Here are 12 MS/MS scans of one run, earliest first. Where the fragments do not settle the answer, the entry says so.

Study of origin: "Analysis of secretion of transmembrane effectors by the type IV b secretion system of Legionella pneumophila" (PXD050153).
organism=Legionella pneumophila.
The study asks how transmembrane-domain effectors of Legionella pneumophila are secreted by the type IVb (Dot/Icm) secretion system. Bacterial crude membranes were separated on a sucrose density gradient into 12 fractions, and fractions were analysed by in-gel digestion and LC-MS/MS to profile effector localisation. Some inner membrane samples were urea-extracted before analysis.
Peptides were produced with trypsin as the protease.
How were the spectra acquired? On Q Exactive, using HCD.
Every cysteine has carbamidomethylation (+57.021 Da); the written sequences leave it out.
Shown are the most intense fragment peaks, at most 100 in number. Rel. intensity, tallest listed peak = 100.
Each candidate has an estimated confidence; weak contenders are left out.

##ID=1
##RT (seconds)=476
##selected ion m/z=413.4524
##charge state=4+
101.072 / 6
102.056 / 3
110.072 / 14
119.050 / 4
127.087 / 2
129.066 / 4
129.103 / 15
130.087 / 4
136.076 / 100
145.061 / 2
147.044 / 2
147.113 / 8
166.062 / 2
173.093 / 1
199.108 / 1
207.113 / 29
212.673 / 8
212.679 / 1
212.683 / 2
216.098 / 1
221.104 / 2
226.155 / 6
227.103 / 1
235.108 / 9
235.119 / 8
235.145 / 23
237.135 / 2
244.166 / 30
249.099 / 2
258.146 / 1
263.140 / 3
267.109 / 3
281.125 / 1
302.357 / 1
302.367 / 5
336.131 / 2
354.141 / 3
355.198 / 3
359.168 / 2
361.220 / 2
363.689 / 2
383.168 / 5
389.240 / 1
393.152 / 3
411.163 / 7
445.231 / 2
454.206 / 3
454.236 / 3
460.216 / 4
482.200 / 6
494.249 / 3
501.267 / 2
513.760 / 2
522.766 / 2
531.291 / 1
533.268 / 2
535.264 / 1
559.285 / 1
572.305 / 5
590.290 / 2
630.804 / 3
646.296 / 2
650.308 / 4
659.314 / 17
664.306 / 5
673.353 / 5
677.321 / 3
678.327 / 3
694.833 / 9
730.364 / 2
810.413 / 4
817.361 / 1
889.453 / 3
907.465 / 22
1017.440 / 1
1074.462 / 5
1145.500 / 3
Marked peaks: 147.113 (y1 +K); 244.166 (y2 +P); 501.267 (y4 +Q[+0.9840]Q); 572.305 (y5 +A); 673.353 (y6 +T); 810.413 (y7 +H); 907.465 (y8 +P); 454.236 (y8 2+); 522.766 (y9 2+ +H); 630.804 (y11 2+ +SE); 659.314 (y12 2+ +G); 694.833 (y13 2+ +A); 263.140 (b2 +VY); 129.103 (y1-H2O); 130.087 (y1-NH3); 226.155 (y2-H2O); 355.198 (y3-NH3); 889.453 (y8-H2O); 445.231 (y8-H2O 2+); 513.760 (y9-H2O 2+); 650.308 (y12-H2O 2+); 460.216 (b5-H2O); 235.145 (a2); 129.066 (internal AG); 145.061 (internal GS); 173.093 (internal TA); 207.113 (internal YA-CO); 216.098 (internal AGS); 235.108 (internal YA); 235.119 (internal HP); 249.099 (internal EH-H2O); 267.109 (internal EH); 336.131 (internal SEH-H2O); 354.141 (internal SEH); 411.163 (internal GSEH); 664.306 (internal PHTAQ[+0.9840]Q); 101.072 (imm. Q); 102.056 (imm. E); 110.072 (imm. H); 136.076 (imm. Y)
Peptide: VYAGSEHPHTAQ[+0.9840]QPK (0.55); alternatively VYAGSEHPHTAQQ[+0.9840]PK (0.45)
Too few site-determining ions to place the modification firmly.

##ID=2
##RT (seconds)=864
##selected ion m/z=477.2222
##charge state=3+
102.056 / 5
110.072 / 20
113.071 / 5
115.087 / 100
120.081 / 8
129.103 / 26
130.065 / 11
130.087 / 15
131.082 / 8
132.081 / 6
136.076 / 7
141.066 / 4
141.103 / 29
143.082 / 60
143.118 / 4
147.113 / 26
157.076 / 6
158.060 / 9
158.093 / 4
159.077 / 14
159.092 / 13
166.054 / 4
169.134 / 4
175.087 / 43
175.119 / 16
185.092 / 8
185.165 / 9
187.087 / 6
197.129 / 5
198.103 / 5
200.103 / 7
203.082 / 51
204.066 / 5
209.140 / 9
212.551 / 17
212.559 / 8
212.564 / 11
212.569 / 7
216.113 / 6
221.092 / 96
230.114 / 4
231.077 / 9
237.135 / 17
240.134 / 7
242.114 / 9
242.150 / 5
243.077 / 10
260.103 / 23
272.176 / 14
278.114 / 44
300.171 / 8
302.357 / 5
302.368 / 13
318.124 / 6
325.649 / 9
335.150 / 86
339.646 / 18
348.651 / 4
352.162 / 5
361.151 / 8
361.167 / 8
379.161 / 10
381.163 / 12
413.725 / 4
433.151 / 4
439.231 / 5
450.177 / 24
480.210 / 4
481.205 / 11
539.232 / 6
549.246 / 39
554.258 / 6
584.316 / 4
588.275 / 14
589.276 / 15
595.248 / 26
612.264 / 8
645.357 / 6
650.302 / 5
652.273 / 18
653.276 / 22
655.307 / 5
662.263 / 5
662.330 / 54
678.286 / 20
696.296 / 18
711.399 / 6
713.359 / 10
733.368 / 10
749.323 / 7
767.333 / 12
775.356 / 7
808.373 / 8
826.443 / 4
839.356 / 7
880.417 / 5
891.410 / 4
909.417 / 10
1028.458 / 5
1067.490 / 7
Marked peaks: 175.119 (y1 +R); 335.150 (y2 +C); 450.177 (y3 +D); 549.246 (y4 +V); 662.330 (y5 +L); 733.368 (y6 +A); 237.135 (b2 +HV); 352.162 (b3 +D); 481.205 (b4 +E); 595.248 (b5 +N); 696.296 (b6 +T); 348.651 (b6 2+); 767.333 (b7 +A); 880.417 (b8 +L); 158.093 (y1-NH3); 318.124 (y2-NH3); 433.151 (y3-NH3); 678.286 (b6-H2O); 339.646 (b6-H2O 2+); 749.323 (b7-H2O); 209.140 (a2); 102.056 (imm. E); 110.072 (imm. H)
Peptide: HVDENTALVDCR with an M+1 precursor (0.90)

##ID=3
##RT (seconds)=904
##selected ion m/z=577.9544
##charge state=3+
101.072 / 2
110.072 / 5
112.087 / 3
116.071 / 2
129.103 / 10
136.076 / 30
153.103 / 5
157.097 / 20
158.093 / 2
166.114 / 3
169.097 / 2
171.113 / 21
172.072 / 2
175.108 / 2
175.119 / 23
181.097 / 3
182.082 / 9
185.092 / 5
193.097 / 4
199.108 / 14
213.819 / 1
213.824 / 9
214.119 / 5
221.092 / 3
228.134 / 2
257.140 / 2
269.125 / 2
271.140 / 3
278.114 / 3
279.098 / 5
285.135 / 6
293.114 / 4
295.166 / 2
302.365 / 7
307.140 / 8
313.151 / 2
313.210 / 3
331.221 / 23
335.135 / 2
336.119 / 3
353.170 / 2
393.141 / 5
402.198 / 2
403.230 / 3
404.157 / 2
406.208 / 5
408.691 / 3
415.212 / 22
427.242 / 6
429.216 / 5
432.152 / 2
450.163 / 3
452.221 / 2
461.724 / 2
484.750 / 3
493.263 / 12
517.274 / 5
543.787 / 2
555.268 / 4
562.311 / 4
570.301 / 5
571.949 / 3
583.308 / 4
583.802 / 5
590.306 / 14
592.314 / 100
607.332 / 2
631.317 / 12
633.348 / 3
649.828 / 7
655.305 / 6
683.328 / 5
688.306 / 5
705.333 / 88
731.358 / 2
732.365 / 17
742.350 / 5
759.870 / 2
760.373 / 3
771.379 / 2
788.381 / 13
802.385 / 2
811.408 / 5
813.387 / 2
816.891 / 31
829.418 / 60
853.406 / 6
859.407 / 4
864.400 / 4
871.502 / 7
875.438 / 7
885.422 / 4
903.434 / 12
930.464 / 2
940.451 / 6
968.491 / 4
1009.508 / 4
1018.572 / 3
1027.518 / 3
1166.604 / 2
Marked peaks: 175.119 (y1 +R); 403.230 (y3 +ID); 517.274 (y4 +N); 631.317 (y5 +N); 732.365 (y6 +T); 829.418 (y7 +P); 415.212 (y7 2+); 930.464 (y8 +T); 1027.518 (y9 +P); 788.381 (y15 2+); 427.242 (b5); 590.306 (b6 +Y); 705.333 (b7 +D); 353.170 (b7 2+); 802.385 (b8 +P); 903.434 (b9 +T); 452.221 (b9 2+); 158.093 (y1-NH3); 811.408 (y7-H2O); 406.208 (y7-H2O 2+); 1009.508 (y9-H2O); 688.306 (b7-NH3); 885.422 (b9-H2O); 562.311 (a6); 875.438 (a9); 571.949 (p-H2O 3+); 129.103 (internal VG-CO); 157.097 (internal VG); 171.113 (internal PT-CO); 172.072 (internal GGG); 181.097 (internal PT-H2O); 193.097 (internal GY-CO); 199.108 (internal PT); 214.119 (internal VGG); 221.092 (internal GY); 228.134 (internal NI); 271.140 (internal VGGG); 278.114 (internal GGY); 279.098 (internal YD); 313.151 (internal PTN); 335.135 (internal GGGY); 336.119 (internal GYD); 393.141 (internal GGYD); 655.305 (internal PTNNID); 112.087 (imm. R-NH3); 136.076 (imm. Y)
Peptide: RVGGGYDPTPTNNIDR (0.99)

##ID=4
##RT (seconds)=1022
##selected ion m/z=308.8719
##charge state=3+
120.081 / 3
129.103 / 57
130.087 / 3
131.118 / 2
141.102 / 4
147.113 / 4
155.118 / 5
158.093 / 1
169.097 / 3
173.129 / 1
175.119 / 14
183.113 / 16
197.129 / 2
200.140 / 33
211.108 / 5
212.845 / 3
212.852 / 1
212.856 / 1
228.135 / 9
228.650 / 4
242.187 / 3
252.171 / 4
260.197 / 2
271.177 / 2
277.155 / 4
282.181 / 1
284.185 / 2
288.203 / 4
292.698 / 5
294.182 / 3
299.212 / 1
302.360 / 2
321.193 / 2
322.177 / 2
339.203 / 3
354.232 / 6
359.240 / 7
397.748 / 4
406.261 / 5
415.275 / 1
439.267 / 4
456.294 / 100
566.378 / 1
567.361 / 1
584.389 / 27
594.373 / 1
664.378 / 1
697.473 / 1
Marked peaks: 175.119 (y1 +R); 288.203 (y2 +I); 359.240 (y3 +A); 456.294 (y4 +P); 228.650 (y4 2+); 584.389 (y5 +K); 292.698 (y5 2+); 697.473 (y6 +I); 406.261 (y7 2+ +N); 228.135 (b2 +LN); 158.093 (y1-NH3); 271.177 (y2-NH3); 439.267 (y4-NH3); 567.361 (y5-NH3); 284.185 (y5-NH3 2+); 397.748 (y7-NH3 2+); 211.108 (b2-NH3); 200.140 (a2); 141.102 (internal PA-CO); 169.097 (internal PA); 242.187 (internal IK); 282.181 (internal PAI)
Peptide: LNIKPAIR (0.99)

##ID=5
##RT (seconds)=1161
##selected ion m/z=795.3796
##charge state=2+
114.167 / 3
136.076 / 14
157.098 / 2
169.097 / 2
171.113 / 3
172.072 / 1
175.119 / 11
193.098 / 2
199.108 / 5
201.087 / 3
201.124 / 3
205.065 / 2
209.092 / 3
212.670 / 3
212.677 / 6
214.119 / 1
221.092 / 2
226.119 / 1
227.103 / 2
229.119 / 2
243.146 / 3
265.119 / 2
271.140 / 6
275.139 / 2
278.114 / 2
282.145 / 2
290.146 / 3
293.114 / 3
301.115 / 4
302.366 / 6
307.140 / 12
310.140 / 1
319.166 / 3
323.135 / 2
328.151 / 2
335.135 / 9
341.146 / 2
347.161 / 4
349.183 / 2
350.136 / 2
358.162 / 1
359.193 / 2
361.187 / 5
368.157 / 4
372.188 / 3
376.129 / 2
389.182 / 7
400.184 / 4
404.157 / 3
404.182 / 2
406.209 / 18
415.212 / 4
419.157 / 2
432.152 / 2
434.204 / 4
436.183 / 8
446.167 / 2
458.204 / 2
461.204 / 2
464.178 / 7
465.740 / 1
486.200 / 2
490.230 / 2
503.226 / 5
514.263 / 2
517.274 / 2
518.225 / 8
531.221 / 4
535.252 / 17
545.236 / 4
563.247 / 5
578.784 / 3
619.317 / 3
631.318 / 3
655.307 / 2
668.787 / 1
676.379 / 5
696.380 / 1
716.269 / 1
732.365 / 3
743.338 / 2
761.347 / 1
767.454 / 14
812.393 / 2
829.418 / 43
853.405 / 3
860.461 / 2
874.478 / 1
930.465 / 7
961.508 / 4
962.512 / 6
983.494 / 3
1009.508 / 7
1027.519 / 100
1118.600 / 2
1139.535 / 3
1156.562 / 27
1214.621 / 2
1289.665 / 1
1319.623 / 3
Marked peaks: no assignments
Peptide: unassigned

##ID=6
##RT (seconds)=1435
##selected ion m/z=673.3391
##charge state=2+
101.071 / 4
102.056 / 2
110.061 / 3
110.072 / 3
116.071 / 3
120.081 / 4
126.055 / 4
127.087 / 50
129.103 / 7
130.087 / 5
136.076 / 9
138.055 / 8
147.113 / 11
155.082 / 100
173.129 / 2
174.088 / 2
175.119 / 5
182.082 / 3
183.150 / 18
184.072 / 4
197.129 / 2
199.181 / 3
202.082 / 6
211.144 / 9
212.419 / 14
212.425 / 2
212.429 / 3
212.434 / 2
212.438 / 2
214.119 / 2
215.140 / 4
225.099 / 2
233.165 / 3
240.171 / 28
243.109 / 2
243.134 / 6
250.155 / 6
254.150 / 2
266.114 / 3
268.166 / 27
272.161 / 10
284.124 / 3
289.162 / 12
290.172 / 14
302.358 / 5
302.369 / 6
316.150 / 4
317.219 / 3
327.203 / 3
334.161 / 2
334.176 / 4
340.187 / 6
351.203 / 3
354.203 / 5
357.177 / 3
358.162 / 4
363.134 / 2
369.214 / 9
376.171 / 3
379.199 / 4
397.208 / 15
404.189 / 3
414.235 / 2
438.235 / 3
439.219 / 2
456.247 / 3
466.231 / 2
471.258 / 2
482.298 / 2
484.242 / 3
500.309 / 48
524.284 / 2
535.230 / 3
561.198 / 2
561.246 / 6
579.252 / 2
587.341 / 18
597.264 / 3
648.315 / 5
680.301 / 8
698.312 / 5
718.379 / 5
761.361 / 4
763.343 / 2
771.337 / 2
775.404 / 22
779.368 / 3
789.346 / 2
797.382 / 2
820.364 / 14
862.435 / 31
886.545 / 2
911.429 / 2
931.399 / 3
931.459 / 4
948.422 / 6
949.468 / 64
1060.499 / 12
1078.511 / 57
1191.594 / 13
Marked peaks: no assignments
Peptide: not identified

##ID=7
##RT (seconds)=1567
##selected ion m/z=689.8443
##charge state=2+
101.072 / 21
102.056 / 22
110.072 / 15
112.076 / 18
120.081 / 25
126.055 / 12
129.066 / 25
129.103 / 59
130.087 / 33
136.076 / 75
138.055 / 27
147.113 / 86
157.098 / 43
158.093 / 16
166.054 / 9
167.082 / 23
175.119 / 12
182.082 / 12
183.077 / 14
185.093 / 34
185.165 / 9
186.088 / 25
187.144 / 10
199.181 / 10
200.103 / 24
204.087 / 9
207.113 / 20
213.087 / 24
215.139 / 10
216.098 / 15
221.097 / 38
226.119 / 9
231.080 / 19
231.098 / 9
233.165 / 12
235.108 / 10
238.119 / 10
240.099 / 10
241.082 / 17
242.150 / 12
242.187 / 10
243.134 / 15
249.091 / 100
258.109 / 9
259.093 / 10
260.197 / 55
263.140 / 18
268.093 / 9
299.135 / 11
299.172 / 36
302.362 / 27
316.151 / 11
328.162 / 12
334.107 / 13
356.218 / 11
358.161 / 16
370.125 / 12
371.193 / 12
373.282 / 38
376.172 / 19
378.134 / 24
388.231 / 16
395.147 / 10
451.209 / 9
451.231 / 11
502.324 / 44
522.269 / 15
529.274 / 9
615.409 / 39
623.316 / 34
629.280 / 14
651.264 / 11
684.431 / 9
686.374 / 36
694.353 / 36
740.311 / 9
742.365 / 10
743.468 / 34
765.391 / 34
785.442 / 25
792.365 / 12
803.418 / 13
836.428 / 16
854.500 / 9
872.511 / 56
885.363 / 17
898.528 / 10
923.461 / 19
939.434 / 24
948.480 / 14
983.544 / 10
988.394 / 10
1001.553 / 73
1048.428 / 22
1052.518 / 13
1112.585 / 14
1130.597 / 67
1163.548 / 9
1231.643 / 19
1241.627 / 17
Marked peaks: 147.113 (y1 +K); 260.197 (y2 +I); 373.282 (y3 +I); 502.324 (y4 +E); 615.409 (y5 +L); 743.468 (y6 +Q); 872.511 (y7 +E); 1001.553 (y8 +E); 1130.597 (y9 +E); 1231.643 (y10 +T); 249.091 (b2 +M[+15.9949]T); 378.134 (b3 +E); 129.103 (y1-H2O); 130.087 (y1-NH3); 242.187 (y2-H2O); 854.500 (y7-H2O); 983.544 (y8-H2O); 1112.585 (y9-H2O); 185.093 (b2-CH4SO); 231.080 (b2-H2O); 988.394 (b8-H2O); 221.097 (a2); 356.218 (internal LEI); 371.193 (internal EQL); 101.072 (imm. Q); 102.056 (imm. E)
Peptide: M[+15.9949]TEEEQLEIIK (0.99)

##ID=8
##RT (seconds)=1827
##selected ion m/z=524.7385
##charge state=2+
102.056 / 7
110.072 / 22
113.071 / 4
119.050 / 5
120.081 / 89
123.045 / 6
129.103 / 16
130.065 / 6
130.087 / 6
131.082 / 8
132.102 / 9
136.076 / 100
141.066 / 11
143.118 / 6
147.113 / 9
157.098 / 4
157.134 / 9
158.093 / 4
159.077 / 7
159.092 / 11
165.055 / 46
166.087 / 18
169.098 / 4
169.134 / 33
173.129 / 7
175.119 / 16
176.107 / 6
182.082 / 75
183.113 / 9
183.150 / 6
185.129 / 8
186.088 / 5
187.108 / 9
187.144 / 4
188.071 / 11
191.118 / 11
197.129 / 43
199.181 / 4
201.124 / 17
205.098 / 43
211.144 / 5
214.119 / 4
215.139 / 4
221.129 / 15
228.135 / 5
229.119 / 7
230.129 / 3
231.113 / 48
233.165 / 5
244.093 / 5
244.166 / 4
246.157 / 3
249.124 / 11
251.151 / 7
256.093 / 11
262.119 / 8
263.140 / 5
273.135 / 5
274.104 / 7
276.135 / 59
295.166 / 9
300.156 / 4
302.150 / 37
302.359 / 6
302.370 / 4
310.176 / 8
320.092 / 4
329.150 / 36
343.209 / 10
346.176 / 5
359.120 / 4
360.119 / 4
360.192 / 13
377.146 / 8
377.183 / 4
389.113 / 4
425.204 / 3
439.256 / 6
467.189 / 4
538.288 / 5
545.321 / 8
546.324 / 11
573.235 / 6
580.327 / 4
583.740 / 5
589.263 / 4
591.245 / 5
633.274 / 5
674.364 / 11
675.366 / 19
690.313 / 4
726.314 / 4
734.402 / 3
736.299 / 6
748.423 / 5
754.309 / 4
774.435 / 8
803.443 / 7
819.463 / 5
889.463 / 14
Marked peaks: 182.082 (y1 +Y); 295.166 (y2 +L); 185.129 (b2 +LA); 300.156 (b3 +D); 591.245 (b6 +GM[+15.9949]S); 754.309 (b7 +Y); 573.235 (b6-H2O); 690.313 (b7-CH4SO); 736.299 (b7-H2O); 157.134 (a2); 726.314 (a7); 136.076 (imm. Y)
Peptide: LADGM[+15.9949]SYLY (0.70)

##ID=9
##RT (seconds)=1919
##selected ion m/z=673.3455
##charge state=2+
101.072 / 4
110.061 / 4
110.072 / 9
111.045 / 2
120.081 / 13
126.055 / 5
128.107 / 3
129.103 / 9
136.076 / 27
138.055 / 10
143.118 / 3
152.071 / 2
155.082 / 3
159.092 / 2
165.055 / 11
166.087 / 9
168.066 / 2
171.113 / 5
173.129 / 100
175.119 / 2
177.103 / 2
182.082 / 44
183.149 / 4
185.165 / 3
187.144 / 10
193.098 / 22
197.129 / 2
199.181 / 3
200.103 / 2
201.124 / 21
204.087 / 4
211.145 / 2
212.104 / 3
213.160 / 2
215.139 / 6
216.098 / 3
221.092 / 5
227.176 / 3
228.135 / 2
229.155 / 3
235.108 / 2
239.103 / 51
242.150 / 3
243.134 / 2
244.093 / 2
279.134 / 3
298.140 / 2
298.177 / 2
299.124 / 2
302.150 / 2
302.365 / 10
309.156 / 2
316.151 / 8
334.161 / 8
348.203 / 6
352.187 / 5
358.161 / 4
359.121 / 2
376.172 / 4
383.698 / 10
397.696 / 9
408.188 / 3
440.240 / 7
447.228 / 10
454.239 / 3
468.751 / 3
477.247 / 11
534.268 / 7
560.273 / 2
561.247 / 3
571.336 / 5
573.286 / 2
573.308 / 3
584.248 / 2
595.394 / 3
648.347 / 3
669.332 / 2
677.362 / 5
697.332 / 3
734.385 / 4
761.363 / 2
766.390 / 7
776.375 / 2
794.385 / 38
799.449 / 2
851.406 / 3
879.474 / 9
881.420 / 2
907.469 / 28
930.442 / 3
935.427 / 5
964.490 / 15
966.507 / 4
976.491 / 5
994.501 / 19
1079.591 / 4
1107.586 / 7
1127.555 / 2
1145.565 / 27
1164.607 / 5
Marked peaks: 182.082 (y1 +Y); 239.103 (y2 +G); 352.187 (y3 +I); 669.332 (y6 +GPY); 935.427 (y8 +HE); 1145.565 (y10 +PL); 573.286 (y10 2+); 201.124 (b2 +SI); 298.177 (b3 +P); 677.362 (b6 +LHE); 734.385 (b7 +G); 994.501 (b9 +PY); 1107.586 (b10 +I); 1164.607 (b11 +G); 221.092 (y2-H2O); 1127.555 (y10-H2O); 976.491 (b9-H2O); 173.129 (a2); 966.507 (a9); 1079.591 (a10); 143.118 (internal IG-CO); 155.082 (internal GP); 171.113 (internal IG); 183.149 (internal IP-CO); 211.145 (internal IP); 348.203 (internal PLH); 477.247 (internal PLHE); 534.268 (internal PLHEG); 110.072 (imm. H); 136.076 (imm. Y)
Peptide: SIPLHEGPYIGY (0.99)

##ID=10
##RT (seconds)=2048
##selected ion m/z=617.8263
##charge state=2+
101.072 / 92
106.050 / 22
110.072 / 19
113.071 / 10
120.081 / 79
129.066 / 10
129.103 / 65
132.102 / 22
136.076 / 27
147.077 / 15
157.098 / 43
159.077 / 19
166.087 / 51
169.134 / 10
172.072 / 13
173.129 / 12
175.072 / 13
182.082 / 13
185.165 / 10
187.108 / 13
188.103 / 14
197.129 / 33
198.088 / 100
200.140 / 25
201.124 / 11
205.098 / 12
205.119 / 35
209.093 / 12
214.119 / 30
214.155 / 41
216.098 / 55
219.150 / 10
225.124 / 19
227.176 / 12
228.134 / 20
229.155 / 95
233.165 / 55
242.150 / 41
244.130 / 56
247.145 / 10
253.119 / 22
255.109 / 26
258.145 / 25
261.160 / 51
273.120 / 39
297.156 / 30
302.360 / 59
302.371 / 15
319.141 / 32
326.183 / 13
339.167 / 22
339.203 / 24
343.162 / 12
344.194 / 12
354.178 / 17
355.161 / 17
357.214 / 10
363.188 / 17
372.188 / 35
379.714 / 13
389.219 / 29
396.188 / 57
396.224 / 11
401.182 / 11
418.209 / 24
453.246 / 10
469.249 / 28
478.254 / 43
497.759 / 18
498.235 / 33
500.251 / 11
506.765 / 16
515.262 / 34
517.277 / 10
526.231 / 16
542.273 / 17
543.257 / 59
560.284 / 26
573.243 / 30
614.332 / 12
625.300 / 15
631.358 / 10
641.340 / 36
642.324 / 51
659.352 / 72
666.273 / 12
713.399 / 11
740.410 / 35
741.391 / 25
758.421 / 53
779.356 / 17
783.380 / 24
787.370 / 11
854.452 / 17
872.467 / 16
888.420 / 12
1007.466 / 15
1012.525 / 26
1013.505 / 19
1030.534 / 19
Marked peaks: 106.050 (y1 +S); 205.119 (y2 +V); 363.188 (y4 +TG); 242.150 (b2 +QL); 560.284 (b5 +NGF); 659.352 (b6 +V); 758.421 (b7 +V); 872.467 (b8 +N); 1030.534 (b10 +TG); 187.108 (y2-H2O); 244.130 (y3-H2O); 225.124 (b2-NH3); 339.167 (b3-NH3); 396.188 (b4-NH3); 542.273 (b5-H2O); 543.257 (b5-NH3); 641.340 (b6-H2O); 642.324 (b6-NH3); 740.410 (b7-H2O); 741.391 (b7-NH3); 854.452 (b8-H2O); 1012.525 (b10-H2O); 1013.505 (b10-NH3); 101.072 (a1); 214.155 (a2); 631.358 (a6); 255.109 (internal NTG-H2O); 258.145 (internal TGV); 273.120 (internal NTG); 319.141 (internal NGF); 372.188 (internal VNTG); 418.209 (internal NGFV); 120.081 (imm. F)
Peptide: QLNGFVVNTGVS (0.99)

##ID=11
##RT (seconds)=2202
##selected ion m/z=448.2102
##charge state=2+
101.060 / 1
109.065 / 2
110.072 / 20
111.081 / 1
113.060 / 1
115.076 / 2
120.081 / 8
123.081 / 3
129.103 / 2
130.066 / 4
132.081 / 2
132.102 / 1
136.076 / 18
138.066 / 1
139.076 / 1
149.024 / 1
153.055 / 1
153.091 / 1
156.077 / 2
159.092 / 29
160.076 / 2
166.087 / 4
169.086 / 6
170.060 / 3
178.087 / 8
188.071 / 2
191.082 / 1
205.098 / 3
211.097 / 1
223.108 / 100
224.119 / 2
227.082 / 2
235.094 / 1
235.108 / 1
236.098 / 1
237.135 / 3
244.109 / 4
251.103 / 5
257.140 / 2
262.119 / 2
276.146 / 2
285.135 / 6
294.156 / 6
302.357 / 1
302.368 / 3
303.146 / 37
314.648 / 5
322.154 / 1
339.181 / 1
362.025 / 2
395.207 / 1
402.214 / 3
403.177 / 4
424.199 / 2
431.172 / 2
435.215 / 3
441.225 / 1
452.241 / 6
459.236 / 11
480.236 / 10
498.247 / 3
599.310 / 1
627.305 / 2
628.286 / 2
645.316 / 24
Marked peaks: 166.087 (y1 +F); 303.146 (y2 +H); 402.214 (y3 +V); 459.236 (y4 +G); 645.316 (y5 +W); 251.103 (b2 +SY); 285.135 (y2-H2O); 441.225 (y4-H2O); 223.108 (a2); 237.135 (internal VH); 244.109 (internal WG); 294.156 (internal GVH); 480.236 (internal WGVH); 110.072 (imm. H); 120.081 (imm. F); 136.076 (imm. Y); 159.092 (imm. W)
Peptide: SYWGVHF (0.98)

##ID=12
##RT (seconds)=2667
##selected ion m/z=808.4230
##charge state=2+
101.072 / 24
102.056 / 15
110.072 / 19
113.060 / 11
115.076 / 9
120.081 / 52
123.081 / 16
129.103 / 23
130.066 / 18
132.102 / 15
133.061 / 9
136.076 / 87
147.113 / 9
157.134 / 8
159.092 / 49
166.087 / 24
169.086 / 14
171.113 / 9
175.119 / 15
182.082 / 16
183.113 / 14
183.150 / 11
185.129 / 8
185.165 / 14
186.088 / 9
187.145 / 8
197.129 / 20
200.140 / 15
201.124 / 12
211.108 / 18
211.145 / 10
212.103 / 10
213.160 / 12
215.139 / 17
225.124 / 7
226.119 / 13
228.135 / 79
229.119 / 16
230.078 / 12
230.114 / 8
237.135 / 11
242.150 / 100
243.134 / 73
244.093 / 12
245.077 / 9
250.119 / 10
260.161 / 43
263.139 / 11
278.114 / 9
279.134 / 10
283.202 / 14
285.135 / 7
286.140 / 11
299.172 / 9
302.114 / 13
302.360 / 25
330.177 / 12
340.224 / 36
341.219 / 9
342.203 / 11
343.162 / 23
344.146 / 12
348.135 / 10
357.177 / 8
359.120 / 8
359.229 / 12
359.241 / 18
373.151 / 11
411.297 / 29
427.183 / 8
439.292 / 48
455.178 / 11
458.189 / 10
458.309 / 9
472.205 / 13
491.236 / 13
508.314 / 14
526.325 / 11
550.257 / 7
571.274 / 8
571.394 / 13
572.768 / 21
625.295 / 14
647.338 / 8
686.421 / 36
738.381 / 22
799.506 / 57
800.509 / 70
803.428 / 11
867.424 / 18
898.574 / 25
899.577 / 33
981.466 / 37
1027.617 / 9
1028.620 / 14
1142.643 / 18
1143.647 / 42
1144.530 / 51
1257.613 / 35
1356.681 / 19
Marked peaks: 132.102 (y1 +L); 260.161 (y2 +Q); 359.229 (y3 +V); 237.135 (b2 +VH); 625.295 (b6); 738.381 (b7 +L); 867.424 (b8 +E); 981.466 (b9 +N); 491.236 (b9 2+); 1144.530 (b10 +Y); 572.768 (b10 2+); 1257.613 (b11 +L); 1356.681 (b12 +V); 242.150 (y2-H2O); 243.134 (y2-NH3); 341.219 (y3-H2O); 342.203 (y3-NH3); 357.177 (internal LEN); 101.072 (imm. Q); 102.056 (imm. E); 110.072 (imm. H); 136.076 (imm. Y)
Peptide: VHTSEALENYLVQL (0.99)